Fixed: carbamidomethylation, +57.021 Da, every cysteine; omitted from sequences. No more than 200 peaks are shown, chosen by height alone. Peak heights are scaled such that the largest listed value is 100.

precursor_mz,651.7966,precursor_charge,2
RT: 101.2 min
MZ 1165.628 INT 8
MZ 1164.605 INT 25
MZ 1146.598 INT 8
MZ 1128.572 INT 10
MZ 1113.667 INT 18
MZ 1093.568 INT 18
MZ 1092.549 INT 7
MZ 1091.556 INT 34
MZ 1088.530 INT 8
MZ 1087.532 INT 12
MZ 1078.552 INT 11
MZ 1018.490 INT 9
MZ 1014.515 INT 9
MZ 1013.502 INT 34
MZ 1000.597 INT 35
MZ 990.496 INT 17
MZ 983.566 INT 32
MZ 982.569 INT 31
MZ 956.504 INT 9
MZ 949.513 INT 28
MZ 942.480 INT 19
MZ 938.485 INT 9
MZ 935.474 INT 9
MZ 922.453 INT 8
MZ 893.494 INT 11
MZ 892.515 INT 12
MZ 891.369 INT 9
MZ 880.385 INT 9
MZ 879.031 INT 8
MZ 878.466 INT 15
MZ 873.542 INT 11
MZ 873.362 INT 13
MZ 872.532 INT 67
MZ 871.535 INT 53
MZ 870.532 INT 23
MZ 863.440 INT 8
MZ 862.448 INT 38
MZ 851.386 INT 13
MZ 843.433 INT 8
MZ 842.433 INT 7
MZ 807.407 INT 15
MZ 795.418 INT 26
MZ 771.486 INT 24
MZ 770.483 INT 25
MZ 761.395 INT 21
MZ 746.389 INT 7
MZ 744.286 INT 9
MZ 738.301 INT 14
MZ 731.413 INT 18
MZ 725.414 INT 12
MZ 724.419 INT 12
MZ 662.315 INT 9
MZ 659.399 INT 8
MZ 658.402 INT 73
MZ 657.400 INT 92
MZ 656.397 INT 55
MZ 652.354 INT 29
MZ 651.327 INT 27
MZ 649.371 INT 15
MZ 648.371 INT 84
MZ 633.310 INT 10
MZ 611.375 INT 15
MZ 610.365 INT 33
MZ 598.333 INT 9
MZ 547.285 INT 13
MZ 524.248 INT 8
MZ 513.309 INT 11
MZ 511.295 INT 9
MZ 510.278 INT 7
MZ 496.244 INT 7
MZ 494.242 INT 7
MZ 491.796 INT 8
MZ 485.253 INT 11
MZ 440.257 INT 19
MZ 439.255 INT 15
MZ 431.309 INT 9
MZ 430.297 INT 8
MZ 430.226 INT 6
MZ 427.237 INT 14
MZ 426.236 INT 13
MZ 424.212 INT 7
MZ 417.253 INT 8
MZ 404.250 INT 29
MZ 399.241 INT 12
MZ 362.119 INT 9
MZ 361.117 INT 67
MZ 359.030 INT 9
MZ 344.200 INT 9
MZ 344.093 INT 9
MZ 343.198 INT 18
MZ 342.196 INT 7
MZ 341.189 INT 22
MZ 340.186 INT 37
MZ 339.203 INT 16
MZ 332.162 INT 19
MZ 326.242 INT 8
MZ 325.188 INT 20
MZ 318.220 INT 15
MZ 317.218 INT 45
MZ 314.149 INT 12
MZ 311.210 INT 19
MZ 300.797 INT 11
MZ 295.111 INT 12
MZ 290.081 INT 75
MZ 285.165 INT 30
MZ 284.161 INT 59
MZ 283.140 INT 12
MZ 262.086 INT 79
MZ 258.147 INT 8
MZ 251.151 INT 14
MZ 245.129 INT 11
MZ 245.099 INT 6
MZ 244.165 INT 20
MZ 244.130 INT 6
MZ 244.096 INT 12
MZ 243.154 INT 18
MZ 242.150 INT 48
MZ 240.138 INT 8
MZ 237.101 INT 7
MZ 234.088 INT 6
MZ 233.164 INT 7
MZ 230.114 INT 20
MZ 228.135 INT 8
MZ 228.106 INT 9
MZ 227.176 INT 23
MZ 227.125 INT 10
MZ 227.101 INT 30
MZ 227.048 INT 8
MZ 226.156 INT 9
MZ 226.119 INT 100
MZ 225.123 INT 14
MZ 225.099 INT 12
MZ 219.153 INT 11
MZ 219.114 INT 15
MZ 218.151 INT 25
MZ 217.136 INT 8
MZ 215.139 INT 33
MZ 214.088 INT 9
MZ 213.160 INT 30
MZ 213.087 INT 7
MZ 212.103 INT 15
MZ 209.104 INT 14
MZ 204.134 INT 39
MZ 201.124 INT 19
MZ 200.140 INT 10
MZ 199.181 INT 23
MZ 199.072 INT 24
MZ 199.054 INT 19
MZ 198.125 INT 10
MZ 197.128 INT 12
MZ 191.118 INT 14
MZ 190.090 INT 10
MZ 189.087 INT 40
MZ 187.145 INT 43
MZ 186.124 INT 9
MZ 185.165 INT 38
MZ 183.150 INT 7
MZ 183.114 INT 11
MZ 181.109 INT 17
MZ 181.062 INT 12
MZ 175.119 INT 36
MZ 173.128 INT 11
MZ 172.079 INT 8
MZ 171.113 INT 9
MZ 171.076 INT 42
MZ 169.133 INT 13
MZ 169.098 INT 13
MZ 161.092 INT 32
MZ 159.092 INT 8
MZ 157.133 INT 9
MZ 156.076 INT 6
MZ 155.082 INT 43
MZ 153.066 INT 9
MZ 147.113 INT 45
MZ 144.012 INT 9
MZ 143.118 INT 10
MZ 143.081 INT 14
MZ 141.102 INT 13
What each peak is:
147.113 → y1 +K
204.134 → y2 +G
317.218 → y3 +I
404.250 → y4 +S
648.371 → y6 +PF
942.480 → y8 +FM[+15.9949]
1013.502 → y9 +A
290.081 → b2 +CE
361.117 → b3 +A
186.124 → y2-18
731.413 → y7-64
949.513 → y9-64
1078.552 → y10-64
262.086 → a2
314.149 → int(PFS-18)
332.162 → int(PFS)
318.220 → y3 iso1
362.119 → b3 iso1
649.371 → y6 iso1
Ranked matches: {"CEAFM[+15.9949]PFSIGK": "99%"}
Calculated monoisotopic mass: 1301.5784 Da
Precursor mass error: +0.2 ppm
Explained intensity: 19%
Backbone bonds with an ion: 7 of 10
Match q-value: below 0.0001
Protein match: Cytochrome P450 2B3 (Cyp2b3, P13107)
Protein positions: 423-433
Organism: Rattus norvegicus
Observed mass: 1301.579 Da
Residues whose order the peaks leave open: C1-E2, F4-M5, P6-F7

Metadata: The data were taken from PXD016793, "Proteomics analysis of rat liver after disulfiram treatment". The sample comes from Rattus norvegicus. Recorded for this sample: strain: Sprague-Dawley; material: liver; treatment: disulfiram; dose: 100 mg/kg body weight; medium: standard diet; time: 12 weeks. Proteolytic enzyme: trypsin. The instrument in this experiment was Q Exactive; ions were fragmented by HCD.